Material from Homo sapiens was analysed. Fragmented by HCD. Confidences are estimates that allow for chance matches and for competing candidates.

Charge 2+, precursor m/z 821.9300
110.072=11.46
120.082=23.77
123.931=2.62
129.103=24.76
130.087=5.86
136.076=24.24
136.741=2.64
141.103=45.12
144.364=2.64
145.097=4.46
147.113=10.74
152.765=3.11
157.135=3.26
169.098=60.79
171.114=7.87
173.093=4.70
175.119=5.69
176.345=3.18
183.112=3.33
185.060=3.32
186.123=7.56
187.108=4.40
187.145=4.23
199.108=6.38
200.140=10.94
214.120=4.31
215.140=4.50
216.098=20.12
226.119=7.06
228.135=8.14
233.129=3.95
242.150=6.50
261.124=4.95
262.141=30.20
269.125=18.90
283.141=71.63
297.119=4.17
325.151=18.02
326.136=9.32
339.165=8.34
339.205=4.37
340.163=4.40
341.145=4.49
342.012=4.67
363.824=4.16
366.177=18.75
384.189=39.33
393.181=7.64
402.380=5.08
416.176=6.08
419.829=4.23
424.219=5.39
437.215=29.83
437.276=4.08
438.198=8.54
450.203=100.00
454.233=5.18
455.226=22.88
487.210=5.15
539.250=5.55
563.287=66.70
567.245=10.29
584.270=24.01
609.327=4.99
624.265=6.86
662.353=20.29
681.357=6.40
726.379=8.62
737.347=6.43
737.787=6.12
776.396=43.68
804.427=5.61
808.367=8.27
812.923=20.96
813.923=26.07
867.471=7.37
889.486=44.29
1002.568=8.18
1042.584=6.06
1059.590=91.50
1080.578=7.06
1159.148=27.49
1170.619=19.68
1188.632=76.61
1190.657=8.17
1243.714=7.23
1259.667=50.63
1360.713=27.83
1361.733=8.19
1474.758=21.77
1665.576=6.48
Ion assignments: y1 +K at 147.113, y2 +D at 262.141, y3 +M at 393.181, y4 +G at 450.203, y5 +I at 563.287, y6 +V at 662.353, y7 +N at 776.396, y8 +L at 889.486, y9 +L at 1002.568, y10 +G at 1059.590, y11 +E at 1188.632, y12 +A at 1259.667, y13 +T at 1360.713, y14 +N at 1474.758, b2 +PA at 169.098, b3 +N at 283.141, b4 +T at 384.189, b5 +A at 455.226, b6 +E at 584.270, b11 at 1080.578, y1-H2O at 129.103, y1-NH3 at 130.087, y11-H2O at 1170.619, b4-H2O at 366.177, b5-H2O at 437.215, b5-NH3 at 438.198, b6-NH3 at 567.245, b7-NH3 at 624.265, b8-NH3 at 737.347, a2 at 141.103, precursor-H2O++ at 812.923, int(TA-CO) at 145.097, int(GL) at 171.114, int(TA) at 173.093, int(NV-CO) at 186.123, int(LN-CO) at 200.140, int(NV) at 214.120, int(NT) at 216.098, int(LN) at 228.135, int(NTAE) at 416.176
Sequences that fit:
* PANTAEGLLNVIGMDK [0.99]
PTMs: none; Elemental formula: C70H119N19O24S; Explained intensity: 74%; Backbone bonds with an ion: 14 of 15; Organism: Homo sapiens; Measured neutral mass: 1641.845 Da